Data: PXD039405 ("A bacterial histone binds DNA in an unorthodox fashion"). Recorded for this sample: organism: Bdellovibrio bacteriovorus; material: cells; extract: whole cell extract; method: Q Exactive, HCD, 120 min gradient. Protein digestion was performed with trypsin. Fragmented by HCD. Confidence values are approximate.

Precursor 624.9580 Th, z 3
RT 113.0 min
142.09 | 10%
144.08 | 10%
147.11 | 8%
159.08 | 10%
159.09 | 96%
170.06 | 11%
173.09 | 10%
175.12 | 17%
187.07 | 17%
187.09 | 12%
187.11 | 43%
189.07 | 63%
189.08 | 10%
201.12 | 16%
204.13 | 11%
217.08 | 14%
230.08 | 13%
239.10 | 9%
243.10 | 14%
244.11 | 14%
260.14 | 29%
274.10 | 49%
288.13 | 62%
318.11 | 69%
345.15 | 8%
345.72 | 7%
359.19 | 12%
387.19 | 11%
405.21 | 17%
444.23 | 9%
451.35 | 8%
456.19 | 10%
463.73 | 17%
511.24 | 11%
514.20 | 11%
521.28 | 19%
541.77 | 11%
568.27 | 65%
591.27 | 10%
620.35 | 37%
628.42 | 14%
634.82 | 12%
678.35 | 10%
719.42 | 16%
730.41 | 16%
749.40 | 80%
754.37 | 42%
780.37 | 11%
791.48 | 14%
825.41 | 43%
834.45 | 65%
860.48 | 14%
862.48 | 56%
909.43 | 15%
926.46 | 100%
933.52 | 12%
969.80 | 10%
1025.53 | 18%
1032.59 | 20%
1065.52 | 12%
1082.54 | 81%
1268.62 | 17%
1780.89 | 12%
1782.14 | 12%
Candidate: MGEWTWGVTAK(cm)YSNGK
Assignment confidence: 0.75
Assigned peaks:
| m/z | ion |
|---|---|
| 147.11 | y(1) +K |
| 204.13 | y(2) +G |
| 405.21 | y(4) +SN |
| 568.27 | y(5) +Y |
| 754.37 | y(6) +K(cm) |
| 825.41 | y(7) +A |
| 926.46 | y(8) +T |
| 463.73 | y(8)^2+ |
| 1025.53 | y(9) +V |
| 1082.54 | y(10) +G |
| 541.77 | y(10)^2+ |
| 1268.62 | y(11) +W |
| 634.82 | y(11)^2+ |
| 189.07 | b(2) +MG |
| 318.11 | b(3) +E |
| 187.11 | y(2)-17 |
| 909.43 | y(8)-17 |
| 1065.52 | y(10)-17 |
| 173.09 | internal TA |
| 187.07 | internal GE |
| 201.12 | internal VT |
| 244.11 | internal WG |
| 260.14 | internal WT-28 |
| 288.13 | internal WT |
| 345.15 | internal TWG |
| 359.19 | internal TAK(cm) |
| 444.23 | internal TWGV |
| 159.09 | immonium W |